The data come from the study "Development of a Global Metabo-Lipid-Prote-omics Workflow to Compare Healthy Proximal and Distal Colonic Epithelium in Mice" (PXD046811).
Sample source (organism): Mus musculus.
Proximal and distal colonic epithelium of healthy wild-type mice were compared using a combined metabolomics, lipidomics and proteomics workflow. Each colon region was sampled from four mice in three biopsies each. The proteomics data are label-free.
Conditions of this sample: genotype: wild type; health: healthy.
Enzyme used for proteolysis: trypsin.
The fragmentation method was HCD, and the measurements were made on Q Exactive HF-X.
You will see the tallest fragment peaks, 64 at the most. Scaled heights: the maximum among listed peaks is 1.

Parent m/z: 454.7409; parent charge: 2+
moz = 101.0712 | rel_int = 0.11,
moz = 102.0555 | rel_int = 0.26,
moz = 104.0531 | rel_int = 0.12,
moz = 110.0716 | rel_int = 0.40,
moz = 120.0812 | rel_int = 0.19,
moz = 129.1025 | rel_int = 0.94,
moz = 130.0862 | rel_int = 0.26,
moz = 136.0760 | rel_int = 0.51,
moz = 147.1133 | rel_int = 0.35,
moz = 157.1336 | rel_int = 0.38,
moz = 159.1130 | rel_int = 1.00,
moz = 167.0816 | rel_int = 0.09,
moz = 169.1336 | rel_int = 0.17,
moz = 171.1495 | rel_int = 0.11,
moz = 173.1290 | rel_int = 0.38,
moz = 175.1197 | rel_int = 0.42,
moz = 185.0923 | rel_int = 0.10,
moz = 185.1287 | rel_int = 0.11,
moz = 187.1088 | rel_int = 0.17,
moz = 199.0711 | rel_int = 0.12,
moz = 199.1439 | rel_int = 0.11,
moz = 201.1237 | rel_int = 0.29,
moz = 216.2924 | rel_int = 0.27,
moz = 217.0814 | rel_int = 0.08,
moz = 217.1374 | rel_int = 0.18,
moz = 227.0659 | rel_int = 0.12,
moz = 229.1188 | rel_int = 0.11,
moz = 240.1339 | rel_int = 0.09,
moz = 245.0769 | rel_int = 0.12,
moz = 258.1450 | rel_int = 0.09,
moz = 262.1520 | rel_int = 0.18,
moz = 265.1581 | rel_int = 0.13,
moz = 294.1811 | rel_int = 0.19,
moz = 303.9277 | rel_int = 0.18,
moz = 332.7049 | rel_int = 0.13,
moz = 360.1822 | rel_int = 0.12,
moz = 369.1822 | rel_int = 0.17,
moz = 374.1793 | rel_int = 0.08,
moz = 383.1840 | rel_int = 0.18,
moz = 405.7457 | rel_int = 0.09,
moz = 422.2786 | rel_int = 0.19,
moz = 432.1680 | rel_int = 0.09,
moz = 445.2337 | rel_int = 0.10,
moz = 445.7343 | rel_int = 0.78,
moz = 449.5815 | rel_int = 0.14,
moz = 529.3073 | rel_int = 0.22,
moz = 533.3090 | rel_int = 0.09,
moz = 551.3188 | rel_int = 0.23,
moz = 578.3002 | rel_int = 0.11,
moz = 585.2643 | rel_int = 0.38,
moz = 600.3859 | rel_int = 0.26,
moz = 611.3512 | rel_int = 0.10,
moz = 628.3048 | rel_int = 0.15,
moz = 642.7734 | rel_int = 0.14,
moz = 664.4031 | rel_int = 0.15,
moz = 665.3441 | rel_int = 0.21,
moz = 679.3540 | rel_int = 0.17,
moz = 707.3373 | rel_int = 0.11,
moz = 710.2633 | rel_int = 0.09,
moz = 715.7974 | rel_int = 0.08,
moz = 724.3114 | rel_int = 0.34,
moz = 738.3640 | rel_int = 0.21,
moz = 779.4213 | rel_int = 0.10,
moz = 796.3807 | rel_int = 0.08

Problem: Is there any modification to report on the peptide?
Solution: None to report.

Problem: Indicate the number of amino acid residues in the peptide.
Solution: It contains 7 residues.

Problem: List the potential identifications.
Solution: {"EDLEKFK": "99%"}

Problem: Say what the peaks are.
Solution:
| m/z | ion |
|---|---|
| 147.1133 | y1+ |
| 294.1811 | y2+ |
| 422.2786 | y3+ |
| 551.3188 | y4+ |
| 664.4031 | y5+ |
| 332.7049 | y5++ |
| 245.0769 | b2+ |
| 129.1025 | y1-H2O+ |
| 130.0862 | y1-NH3+ |
| 533.3090 | y4-H2O+ |
| 227.0659 | b2-H2O+ |
| 102.0555 | a1+ |
| 217.0814 | a2+ |
| 445.7343 | precursor-H2O++ |
| 120.0812 | immonium F |

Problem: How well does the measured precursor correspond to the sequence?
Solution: The expected m/z is 454.7398, making the error +2.4 ppm.

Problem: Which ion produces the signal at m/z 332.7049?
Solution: What appears at m/z 332.7049 is y5++, namely the last 5 residues (LEKFK), charge 2+.

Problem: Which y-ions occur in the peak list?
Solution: y1, y2, y3, y4 and y5.